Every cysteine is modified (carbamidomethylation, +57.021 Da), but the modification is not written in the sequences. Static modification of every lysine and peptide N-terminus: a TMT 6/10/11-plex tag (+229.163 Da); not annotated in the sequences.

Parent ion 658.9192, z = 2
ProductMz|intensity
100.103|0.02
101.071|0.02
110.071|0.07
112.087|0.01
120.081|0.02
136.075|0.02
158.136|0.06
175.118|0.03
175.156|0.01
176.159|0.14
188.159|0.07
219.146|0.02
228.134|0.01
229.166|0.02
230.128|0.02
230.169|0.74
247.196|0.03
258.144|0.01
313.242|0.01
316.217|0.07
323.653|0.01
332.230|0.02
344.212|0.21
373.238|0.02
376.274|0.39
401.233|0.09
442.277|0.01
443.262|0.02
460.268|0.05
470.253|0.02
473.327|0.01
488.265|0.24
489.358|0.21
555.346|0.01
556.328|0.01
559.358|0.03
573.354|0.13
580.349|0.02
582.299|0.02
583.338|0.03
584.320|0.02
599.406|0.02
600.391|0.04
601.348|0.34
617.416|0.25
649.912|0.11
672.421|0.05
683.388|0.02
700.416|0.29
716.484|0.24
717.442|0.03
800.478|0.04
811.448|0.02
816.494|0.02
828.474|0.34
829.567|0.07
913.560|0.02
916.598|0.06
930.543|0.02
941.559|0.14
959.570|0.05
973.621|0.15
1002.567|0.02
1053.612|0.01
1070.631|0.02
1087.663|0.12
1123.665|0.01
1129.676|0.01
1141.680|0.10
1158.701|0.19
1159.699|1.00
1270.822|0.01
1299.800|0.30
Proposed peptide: NGSIVQLK
Match probability: 99%
Also possible: nothing close
Bonds covered: 7 of 7
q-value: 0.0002
Protein: Tudor domain-containing protein (NEMVEDRAFT_v1g247841, A7SWQ8)
Organism: Nematostella vectensis
Neutral mass: 1315.824 Da
Residues whose order the peaks leave open: none
Peak annotations: imm(Q) at 101.071; int. VQ at 228.134; tag ion at 230.169; int. GSI at 258.144; a1 at 316.217; b1 at 344.212; a2 at 373.238; y1 at 376.274; b2 at 401.233; a3 at 460.268; b3-H2O at 470.253; b3 at 488.265; y2 at 489.358; a4 at 573.354; b4-H2O at 583.338; b4-NH3 at 584.320; y3-H2O at 599.406; y3-NH3 at 600.391; b4 at 601.348; y3 at 617.416; precursor-H2O++ at 649.912; a5 at 672.421; b5-NH3 at 683.388; b5 at 700.416; y4 at 716.484; a6 at 800.478; b6-NH3 at 811.448; b6 at 828.474; y5 at 829.567; a7 at 913.560; y6 at 916.598; b7 at 941.559; y7 at 973.621

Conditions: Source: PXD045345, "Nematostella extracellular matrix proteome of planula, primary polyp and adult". Organism of origin: Nematostella vectensis. Sample details: material: decellularized mesoglea (extracellular matrix). Proteolytic enzyme: trypsin. The mass spectrometer used for acquisition was Q Exactive.